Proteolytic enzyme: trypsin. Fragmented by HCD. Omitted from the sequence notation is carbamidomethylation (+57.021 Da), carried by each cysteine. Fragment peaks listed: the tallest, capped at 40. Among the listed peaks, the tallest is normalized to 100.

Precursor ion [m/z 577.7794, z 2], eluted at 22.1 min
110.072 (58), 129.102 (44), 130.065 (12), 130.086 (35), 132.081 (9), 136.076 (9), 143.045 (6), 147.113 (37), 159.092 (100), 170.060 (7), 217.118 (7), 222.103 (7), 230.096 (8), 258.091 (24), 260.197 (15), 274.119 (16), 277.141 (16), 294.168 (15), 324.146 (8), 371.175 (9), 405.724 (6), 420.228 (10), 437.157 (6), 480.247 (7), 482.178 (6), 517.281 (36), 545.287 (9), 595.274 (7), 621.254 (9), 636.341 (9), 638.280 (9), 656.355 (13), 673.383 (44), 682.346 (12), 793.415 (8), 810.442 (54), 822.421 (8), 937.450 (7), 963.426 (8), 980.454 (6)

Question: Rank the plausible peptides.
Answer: (carb)-DWHRPCLK - very high, 99%

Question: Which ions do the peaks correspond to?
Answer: 147.113 = y1, 260.197 = y2, 420.228 = y3, 517.281 = y4, 673.383 = y5, 810.442 = y6, 405.724 = y6²⁺, 482.178 = b3, 638.280 = b4, 129.102 = y1-H2O, 130.086 = y1-NH3, 656.355 = y5-NH3, 793.415 = y6-NH3, 621.254 = b4-NH3, 230.096 = internal PC-CO, 258.091 = internal PC, 294.168 = internal HR, 324.146 = internal WH, 371.175 = internal PCL, 480.247 = internal WHR, 110.072 = imm H, 159.092 = imm W

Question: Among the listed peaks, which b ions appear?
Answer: b3 and b4.

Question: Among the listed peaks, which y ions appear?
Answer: y1, y2, y3, y4, y5 and y6.

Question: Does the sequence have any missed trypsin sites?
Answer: No, none.

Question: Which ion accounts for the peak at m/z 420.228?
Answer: The annotation at m/z 420.228 is y3, which stands for the last 3 residues (CLK), charge 1+.